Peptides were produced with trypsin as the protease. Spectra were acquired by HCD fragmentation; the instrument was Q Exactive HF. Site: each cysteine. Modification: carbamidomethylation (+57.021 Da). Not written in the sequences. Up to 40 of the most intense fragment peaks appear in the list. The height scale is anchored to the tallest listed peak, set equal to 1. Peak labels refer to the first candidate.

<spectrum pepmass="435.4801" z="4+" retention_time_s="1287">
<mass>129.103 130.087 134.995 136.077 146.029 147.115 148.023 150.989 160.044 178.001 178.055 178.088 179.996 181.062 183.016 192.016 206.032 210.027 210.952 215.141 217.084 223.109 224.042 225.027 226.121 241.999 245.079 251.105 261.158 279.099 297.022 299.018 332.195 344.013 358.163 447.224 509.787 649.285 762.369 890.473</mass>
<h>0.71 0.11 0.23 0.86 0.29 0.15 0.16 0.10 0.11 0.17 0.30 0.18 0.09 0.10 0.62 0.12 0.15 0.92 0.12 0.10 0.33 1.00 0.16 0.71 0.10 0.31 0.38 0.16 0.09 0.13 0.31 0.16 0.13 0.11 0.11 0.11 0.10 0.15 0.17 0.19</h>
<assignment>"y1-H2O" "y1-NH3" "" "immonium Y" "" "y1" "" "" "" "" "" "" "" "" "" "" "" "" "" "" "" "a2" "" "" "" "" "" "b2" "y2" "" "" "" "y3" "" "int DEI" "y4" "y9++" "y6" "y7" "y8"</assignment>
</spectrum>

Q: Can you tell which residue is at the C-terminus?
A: Lysine [K].

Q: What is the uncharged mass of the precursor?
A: Mass (neutral) 1737.891 Da, computed as (m/z − 1.00728) × 4.

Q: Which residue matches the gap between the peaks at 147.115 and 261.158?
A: The residue matching the gap of 114.043 is asparagine (N), residue mass 114.043.

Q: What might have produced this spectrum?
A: SYDEIIKKLSDDANK (confidence 0.90)